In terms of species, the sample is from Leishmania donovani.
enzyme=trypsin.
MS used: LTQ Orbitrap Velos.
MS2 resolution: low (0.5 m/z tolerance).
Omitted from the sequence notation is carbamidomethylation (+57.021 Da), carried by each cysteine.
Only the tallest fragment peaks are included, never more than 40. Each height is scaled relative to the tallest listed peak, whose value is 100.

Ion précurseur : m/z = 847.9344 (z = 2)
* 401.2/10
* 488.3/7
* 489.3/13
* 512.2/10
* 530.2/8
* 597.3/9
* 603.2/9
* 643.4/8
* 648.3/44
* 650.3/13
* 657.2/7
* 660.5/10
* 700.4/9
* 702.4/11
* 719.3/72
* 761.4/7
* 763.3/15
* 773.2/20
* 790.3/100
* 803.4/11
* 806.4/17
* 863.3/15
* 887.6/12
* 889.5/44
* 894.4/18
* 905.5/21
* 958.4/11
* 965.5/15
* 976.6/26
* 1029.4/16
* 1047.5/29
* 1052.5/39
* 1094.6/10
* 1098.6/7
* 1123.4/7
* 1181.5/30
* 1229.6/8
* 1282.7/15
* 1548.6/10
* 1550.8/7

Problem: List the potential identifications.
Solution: ISAEIEYVAACNGGLK
Confidence in the match: secure

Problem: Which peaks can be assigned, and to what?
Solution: 401.2 [b4] | 488.3 [y5] | 643.4 [b6] | 648.3 [y6] | 702.4 [y7-NH3] | 719.3 [y7] | 790.3 [y8] | 806.4 [b7] | 889.5 [y9] | 905.5 [b8] | 958.4 [b9-H2O] | 976.6 [b9] | 1047.5 [b10] | 1052.5 [y10] | 1181.5 [y11] | 1548.6 [b15]

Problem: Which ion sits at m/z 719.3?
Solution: The m/z 719.3 peak is y7, meaning the last 7 residues (ACNGGLK), charge 1+.

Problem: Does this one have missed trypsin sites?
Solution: None.